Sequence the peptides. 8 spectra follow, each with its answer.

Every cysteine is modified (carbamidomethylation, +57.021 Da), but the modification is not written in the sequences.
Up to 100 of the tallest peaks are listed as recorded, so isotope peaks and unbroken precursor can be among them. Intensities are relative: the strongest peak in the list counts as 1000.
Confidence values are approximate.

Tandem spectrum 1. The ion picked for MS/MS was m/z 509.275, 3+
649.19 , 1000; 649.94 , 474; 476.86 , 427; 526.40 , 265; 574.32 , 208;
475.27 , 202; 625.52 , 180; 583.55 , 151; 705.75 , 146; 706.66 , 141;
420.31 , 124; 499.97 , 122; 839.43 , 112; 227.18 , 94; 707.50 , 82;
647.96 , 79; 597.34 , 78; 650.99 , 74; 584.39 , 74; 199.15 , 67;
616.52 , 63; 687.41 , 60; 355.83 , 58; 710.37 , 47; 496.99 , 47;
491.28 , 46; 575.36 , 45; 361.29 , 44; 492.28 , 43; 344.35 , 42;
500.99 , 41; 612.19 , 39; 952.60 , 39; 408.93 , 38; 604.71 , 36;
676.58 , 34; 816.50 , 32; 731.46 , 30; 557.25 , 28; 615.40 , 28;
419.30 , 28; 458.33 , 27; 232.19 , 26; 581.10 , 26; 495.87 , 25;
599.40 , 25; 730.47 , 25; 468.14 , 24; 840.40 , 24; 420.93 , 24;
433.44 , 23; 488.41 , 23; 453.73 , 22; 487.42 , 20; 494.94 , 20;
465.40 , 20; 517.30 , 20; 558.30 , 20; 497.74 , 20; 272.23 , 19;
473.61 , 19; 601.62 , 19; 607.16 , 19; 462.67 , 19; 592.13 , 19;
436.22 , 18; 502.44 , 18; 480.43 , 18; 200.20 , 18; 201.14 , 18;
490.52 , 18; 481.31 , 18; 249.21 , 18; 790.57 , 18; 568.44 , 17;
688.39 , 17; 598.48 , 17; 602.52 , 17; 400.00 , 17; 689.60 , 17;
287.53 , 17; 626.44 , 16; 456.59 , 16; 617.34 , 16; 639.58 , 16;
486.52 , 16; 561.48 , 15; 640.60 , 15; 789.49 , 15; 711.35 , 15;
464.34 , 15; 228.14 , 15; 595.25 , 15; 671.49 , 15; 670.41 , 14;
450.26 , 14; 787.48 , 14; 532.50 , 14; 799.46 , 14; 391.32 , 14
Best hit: HAGLAFIELVNEGR
Certainty: 99%
Formula: C68H108N20O20
Monoisotopic mass: 1524.8049 Da
Bonds covered: 7 of 13
Neutral mass: 1524.803 Da
Peak annotations:
| m/z | ion |
|---|---|
| 232.19 | y2 |
| 475.27 | y4 |
| 574.32 | y5 |
| 687.41 | y6 |
| 816.50 | y7 |
| 408.93 | y7++ |
| 597.34 | b6 |
| 710.37 | b7 |
| 355.83 | b7++ |
| 839.43 | b8 |
| 420.31 | b8++ |
| 952.60 | b9 |
| 476.86 | b9++ |
| 526.40 | b10++ |
| 583.55 | b11++ |
| 647.96 | b12++ |
| 557.25 | y5-NH3 |
| 575.36 | y5 13C |
| 598.48 | b6 13C |
| 688.39 | y6 13C |
| 711.35 | b7 13C |
| 840.40 | b8 13C |

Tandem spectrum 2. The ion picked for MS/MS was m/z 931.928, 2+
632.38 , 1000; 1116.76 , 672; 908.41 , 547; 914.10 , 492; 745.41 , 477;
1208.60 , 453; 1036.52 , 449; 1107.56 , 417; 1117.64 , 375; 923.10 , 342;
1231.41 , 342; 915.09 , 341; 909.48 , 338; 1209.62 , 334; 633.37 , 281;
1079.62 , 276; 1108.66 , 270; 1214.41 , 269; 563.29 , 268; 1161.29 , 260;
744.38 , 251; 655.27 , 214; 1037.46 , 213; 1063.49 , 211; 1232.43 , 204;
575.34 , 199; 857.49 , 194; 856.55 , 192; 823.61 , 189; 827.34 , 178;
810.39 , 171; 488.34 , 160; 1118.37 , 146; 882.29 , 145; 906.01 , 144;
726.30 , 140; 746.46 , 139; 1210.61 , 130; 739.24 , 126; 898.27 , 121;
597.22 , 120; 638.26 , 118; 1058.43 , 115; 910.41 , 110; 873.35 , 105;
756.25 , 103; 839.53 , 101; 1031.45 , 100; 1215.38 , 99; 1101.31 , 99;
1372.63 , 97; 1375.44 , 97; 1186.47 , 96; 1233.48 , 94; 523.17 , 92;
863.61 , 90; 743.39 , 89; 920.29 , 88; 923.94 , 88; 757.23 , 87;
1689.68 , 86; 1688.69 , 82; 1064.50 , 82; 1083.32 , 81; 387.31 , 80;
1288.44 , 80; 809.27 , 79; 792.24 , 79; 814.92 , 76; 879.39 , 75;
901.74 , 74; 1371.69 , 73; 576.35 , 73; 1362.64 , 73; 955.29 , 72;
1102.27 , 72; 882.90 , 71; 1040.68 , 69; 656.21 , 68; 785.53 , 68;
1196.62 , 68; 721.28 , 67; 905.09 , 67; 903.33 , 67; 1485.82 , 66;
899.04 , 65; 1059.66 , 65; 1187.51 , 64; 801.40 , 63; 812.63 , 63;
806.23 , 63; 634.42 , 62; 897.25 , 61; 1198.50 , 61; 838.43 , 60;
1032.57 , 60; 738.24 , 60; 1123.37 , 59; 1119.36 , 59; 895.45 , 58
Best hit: GCCNYTAQYLGSTLVR
Certainty: 99%
Formula: C78H123N23O26S2
Monoisotopic mass: 1861.8451 Da
Bonds covered: 14 of 15
Neutral mass: 1861.841 Da
Peak annotations:
| m/z | ion |
|---|---|
| 387.31 | y3 |
| 488.34 | y4 |
| 575.34 | y5 |
| 632.38 | y6 |
| 745.41 | y7 |
| 908.41 | y8 |
| 1036.52 | y9 |
| 1107.56 | y10 |
| 1208.60 | y11 |
| 1371.69 | y12 |
| 1485.82 | y13 |
| 743.39 | y13++ |
| 823.61 | y14++ |
| 903.33 | y15++ |
| 655.27 | b5 |
| 756.25 | b6 |
| 827.34 | b7 |
| 955.29 | b8 |
| 1118.37 | b9 |
| 1231.41 | b10 |
| 1288.44 | b11 |
| 1375.44 | b12 |
| 1688.69 | b15 |
| 638.26 | b5-NH3 |
| 738.24 | b6-H2O |
| 739.24 | b6-NH3 |
| 809.27 | b7-H2O |
| 1101.31 | b9-NH3 |
| 1214.41 | b10-NH3 |
| 923.10 | precursor-H2O++ |
| 576.35 | y5 13C |
| 633.37 | y6 13C |
| 656.21 | b5 13C |
| 746.46 | y7 13C |
| 909.48 | y8 13C |
| 1037.46 | y9 13C |
| 1102.27 | b9-NH3 13C |
| 1108.66 | y10 13C |
| 1119.36 | b9 13C |
| 1209.62 | y11 13C |
| 1215.38 | b10-NH3 13C |
| 1232.43 | b10 13C |
| 1689.68 | b15 13C |

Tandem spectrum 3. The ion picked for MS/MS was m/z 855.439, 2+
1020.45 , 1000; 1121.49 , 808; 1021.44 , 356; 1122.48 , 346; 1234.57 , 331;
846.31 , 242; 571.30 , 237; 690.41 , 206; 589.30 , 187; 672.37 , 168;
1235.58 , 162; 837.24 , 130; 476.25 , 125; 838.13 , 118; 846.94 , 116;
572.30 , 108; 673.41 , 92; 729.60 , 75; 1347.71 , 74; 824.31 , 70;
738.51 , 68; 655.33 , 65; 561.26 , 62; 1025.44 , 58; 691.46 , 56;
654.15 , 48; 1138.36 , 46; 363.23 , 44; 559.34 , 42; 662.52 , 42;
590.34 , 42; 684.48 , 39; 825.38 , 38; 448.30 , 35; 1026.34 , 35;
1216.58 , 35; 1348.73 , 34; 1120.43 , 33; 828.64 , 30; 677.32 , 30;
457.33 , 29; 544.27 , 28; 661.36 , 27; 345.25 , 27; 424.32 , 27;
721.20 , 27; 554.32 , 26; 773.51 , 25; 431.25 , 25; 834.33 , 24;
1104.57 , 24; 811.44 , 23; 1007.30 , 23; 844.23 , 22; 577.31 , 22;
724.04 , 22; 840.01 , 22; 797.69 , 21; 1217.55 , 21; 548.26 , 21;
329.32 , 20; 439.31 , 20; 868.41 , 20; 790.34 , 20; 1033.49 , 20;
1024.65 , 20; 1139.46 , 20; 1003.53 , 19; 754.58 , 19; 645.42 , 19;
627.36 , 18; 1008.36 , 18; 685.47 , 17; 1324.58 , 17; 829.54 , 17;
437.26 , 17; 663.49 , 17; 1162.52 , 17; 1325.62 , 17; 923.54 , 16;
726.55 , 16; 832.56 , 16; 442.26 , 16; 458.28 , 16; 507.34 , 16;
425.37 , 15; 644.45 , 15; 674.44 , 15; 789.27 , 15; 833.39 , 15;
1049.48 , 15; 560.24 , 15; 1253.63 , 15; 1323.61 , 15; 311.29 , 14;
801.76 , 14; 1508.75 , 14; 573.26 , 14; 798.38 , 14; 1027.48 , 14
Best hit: FSQILTPVFEEASNK
Certainty: 99%
Formula: C78H120N18O25
Monoisotopic mass: 1708.8672 Da
Bonds covered: 8 of 14
Neutral mass: 1708.863 Da
Peak annotations:
| m/z | ion |
|---|---|
| 548.26 | y5 |
| 677.32 | y6 |
| 824.31 | y7 |
| 1020.45 | y9 |
| 1121.49 | y10 |
| 1234.57 | y11 |
| 1347.71 | y12 |
| 738.51 | y13++ |
| 363.23 | b3 |
| 476.25 | b4 |
| 589.30 | b5 |
| 690.41 | b6 |
| 1104.57 | y10-NH3 |
| 1216.58 | y11-H2O |
| 345.25 | b3-H2O |
| 571.30 | b5-H2O |
| 672.37 | b6-H2O |
| 868.41 | b8-H2O |
| 448.30 | a4 |
| 846.31 | precursor-H2O++ |
| 590.34 | b5 13C |
| 691.46 | b6 13C |
| 825.38 | y7 13C |
| 1021.44 | y9 13C |
| 1122.48 | y10 13C |
| 1235.58 | y11 13C |
| 1348.73 | y12 13C |

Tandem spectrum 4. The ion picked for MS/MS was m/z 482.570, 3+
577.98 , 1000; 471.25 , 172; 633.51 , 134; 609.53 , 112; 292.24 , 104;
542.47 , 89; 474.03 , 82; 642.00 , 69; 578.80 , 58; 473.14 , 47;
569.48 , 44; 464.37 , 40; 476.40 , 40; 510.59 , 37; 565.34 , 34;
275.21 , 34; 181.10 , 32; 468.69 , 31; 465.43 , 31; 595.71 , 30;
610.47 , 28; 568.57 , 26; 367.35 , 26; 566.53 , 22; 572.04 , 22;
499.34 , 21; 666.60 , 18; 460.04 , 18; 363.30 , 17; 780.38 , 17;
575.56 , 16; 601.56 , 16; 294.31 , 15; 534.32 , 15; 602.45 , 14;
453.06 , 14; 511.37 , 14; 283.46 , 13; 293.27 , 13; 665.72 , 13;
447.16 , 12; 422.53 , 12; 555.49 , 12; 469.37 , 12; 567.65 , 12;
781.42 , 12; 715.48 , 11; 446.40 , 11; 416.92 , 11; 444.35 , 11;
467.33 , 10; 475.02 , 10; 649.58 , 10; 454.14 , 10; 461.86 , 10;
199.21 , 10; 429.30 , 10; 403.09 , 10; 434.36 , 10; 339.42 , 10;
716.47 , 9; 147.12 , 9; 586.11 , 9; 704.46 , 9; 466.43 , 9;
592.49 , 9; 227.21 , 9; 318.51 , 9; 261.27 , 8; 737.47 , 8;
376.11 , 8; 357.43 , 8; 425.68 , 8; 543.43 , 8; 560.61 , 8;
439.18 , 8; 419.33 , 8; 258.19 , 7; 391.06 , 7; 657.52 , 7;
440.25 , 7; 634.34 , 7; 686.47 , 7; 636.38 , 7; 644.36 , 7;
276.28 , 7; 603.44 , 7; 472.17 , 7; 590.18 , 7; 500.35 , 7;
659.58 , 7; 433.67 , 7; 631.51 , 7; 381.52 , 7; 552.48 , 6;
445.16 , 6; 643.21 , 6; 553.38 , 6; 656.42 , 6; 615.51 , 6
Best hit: YQAFWNHPTGPK
Certainty: 99%
Formula: C69H92N18O17
Monoisotopic mass: 1444.6888 Da
Bonds covered: 4 of 11
Neutral mass: 1444.688 Da
Peak annotations:
| m/z | ion |
|---|---|
| 499.34 | y5 |
| 468.69 | y8++ |
| 542.47 | y9++ |
| 577.98 | y10++ |
| 292.24 | b2 |
| 474.03 | b7++ |
| 275.21 | b2-NH3 |
| 500.35 | y5 13C |

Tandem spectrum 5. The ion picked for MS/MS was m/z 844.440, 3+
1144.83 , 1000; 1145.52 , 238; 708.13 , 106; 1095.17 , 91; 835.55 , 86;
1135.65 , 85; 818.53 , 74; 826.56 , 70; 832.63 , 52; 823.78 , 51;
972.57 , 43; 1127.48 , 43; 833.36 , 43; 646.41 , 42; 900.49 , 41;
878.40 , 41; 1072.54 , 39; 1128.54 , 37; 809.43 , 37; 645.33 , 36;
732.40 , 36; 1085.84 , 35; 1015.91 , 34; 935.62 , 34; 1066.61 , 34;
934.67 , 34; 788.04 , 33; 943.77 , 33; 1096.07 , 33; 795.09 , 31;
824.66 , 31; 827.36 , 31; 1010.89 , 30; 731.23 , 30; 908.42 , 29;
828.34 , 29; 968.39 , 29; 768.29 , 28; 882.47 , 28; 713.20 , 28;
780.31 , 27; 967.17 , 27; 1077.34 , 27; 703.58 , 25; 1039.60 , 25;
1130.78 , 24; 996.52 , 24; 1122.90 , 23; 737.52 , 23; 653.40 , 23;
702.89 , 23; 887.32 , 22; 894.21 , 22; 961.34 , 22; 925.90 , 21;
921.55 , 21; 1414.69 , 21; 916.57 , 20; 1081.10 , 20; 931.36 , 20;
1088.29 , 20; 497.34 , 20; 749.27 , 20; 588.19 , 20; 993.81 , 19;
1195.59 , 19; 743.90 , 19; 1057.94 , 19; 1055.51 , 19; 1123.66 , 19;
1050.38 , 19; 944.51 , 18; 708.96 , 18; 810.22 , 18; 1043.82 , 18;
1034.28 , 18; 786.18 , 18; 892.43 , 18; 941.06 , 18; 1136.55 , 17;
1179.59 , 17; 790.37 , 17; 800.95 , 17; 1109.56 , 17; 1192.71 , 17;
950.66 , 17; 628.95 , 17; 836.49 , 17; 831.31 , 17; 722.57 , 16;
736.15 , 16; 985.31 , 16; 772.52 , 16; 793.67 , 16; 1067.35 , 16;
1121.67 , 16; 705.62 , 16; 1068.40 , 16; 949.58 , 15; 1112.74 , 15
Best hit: TPVAKPSPDDLAVIMYTSGSTGVPK
Certainty: 99%
Formula: C112H183N27O37S
Monoisotopic mass: 2530.2989 Da
Bonds covered: 11 of 24
Neutral mass: 2530.298 Da
Peak annotations:
| m/z | ion |
|---|---|
| 645.33 | y7 |
| 732.40 | y8 |
| 833.36 | y9 |
| 996.52 | y10 |
| 1127.48 | y11 |
| 925.90 | y18++ |
| 646.41 | b13++ |
| 702.89 | b14++ |
| 900.49 | b17++ |
| 972.57 | b19++ |
| 1066.61 | b21++ |
| 1095.17 | b22++ |
| 1144.83 | b23++ |
| 1135.65 | b23-H2O++ |
| 1128.54 | y11 13C |

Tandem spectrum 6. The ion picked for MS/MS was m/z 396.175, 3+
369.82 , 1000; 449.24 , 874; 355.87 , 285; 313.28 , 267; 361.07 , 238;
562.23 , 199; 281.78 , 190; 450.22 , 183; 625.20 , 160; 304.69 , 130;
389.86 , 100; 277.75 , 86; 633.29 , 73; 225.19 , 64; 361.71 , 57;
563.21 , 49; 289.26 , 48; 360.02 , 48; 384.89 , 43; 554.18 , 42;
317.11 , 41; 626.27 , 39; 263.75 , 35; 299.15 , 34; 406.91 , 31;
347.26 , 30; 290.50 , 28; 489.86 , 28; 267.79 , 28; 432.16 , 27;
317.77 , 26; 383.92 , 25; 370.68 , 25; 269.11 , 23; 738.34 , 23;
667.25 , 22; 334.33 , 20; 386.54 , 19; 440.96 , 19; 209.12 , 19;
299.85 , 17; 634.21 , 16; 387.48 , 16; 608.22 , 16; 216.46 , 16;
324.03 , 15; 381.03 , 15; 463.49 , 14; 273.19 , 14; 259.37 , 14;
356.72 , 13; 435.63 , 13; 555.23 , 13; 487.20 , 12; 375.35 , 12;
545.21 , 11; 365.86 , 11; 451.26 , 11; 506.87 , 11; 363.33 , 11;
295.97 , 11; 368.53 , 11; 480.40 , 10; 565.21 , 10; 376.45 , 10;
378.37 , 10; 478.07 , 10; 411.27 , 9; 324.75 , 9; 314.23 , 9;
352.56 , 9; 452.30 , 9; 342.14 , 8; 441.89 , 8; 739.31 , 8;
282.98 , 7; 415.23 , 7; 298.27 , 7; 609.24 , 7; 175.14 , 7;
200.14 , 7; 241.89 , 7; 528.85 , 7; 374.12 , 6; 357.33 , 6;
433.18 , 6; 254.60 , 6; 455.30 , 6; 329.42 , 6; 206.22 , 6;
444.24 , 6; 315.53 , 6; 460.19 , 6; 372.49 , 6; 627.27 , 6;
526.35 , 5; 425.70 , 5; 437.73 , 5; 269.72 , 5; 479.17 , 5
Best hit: AHQGCALCNR
Certainty: 90%
Formula: C45H75N19O15S2
Monoisotopic mass: 1185.5131 Da
Bonds covered: 5 of 9
Neutral mass: 1185.503 Da
Peak annotations:
| m/z | ion |
|---|---|
| 289.26 | y2 |
| 449.24 | y3 |
| 225.19 | y3++ |
| 562.23 | y4 |
| 281.78 | y4++ |
| 633.29 | y5 |
| 317.11 | y5++ |
| 489.86 | y8++ |
| 554.18 | b5 |
| 277.75 | b5++ |
| 625.20 | b6 |
| 313.28 | b6++ |
| 738.34 | b7 |
| 369.82 | b7++ |
| 432.16 | y3-NH3 |
| 361.07 | b7-H2O++ or b7-NH3++ |
| 433.18 | y3-NH3 13C |
| 450.22 | y3 13C |
| 555.23 | b5 13C |
| 563.21 | y4 13C |
| 626.27 | b6 13C |
| 634.21 | y5 13C |
| 739.31 | b7 13C |

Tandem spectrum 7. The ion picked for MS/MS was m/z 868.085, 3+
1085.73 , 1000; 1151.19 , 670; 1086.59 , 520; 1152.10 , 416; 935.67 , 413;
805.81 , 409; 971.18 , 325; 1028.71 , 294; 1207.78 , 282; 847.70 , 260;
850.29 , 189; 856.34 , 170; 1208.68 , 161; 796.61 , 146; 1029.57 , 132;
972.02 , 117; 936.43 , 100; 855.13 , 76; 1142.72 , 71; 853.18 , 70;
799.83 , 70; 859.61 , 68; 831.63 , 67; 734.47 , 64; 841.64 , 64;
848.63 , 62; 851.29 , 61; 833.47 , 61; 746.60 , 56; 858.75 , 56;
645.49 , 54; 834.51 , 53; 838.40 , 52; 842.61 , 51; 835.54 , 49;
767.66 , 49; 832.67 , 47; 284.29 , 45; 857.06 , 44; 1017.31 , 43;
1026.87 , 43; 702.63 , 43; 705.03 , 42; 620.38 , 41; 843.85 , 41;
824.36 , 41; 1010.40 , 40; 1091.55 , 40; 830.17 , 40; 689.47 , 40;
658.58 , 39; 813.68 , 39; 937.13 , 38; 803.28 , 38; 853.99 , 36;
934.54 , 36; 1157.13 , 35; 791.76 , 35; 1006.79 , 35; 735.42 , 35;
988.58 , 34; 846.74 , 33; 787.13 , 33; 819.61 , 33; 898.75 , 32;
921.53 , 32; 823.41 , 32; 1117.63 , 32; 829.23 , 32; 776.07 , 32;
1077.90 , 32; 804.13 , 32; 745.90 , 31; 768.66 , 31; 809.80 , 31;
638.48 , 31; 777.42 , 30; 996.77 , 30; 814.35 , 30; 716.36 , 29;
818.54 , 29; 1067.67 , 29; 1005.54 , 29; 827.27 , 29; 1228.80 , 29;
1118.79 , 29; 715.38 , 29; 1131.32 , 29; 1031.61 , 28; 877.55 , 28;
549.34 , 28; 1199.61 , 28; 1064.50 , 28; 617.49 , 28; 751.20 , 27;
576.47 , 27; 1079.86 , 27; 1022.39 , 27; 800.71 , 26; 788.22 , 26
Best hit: TSLMNDAFMTSGISEQSILGEKDK
Certainty: 99%
Formula: C109H180N28O41S2
Monoisotopic mass: 2601.2302 Da
Bonds covered: 8 of 23
Neutral mass: 2601.233 Da
Peak annotations:
| m/z | ion |
|---|---|
| 689.47 | y6 |
| 796.61 | y15++ |
| 935.67 | y17++ |
| 971.18 | y18++ |
| 1028.71 | y19++ |
| 1085.73 | y20++ |
| 1151.19 | y21++ |
| 1207.78 | y22++ |
| 805.81 | y22+++ |

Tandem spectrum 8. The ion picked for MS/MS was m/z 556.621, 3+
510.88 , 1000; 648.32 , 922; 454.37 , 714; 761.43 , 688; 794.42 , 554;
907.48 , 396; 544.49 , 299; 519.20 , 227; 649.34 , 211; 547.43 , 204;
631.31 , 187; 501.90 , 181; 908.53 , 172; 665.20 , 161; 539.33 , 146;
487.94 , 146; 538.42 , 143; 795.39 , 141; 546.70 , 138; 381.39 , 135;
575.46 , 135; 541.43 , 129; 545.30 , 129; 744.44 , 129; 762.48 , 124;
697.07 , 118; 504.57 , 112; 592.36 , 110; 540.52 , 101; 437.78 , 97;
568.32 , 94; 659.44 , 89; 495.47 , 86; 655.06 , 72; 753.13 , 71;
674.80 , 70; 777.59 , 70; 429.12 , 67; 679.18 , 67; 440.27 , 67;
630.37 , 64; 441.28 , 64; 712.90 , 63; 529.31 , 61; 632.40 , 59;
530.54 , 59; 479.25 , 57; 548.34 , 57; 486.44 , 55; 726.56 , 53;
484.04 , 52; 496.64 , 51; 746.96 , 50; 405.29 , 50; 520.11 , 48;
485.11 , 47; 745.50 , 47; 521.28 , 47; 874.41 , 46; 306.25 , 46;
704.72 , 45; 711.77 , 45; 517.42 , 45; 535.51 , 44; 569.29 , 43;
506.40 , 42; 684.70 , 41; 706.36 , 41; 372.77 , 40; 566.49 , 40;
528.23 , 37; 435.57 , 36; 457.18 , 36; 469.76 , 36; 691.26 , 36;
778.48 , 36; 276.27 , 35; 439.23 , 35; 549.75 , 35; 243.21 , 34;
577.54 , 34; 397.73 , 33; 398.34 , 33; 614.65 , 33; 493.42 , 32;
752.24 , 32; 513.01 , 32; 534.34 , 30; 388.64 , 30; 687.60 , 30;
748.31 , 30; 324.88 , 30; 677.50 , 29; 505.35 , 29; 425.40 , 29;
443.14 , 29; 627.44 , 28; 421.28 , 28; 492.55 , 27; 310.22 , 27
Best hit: HIIDLSDLLENEEK
Certainty: 99%
Formula: C72H118N18O27
Monoisotopic mass: 1666.8414 Da
Bonds covered: 9 of 13
Neutral mass: 1666.841 Da
Peak annotations:
| m/z | ion |
|---|---|
| 405.29 | y3 |
| 519.20 | y4 |
| 648.32 | y5 |
| 381.39 | y6++ |
| 874.41 | y7 |
| 437.78 | y7++ |
| 495.47 | y8++ |
| 479.25 | b4 |
| 592.36 | b5 |
| 794.42 | b7 |
| 907.48 | b8 |
| 454.37 | b8++ |
| 510.88 | b9++ |
| 575.46 | b10++ |
| 697.07 | b12++ |
| 631.31 | y5-NH3 |
| 501.90 | b9-H2O++ |
| 761.43 | y6 or b13++ |
| 520.11 | y4 13C |
| 649.34 | y5 13C |
| 795.39 | b7 13C |
| 908.53 | b8 13C |

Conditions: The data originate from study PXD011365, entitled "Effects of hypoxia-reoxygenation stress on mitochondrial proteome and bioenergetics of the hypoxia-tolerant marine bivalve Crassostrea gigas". Taxonomy: Magallana gigas. Proteolysis: trypsin. The fragment scans are low resolution (about ±0.5 m/z).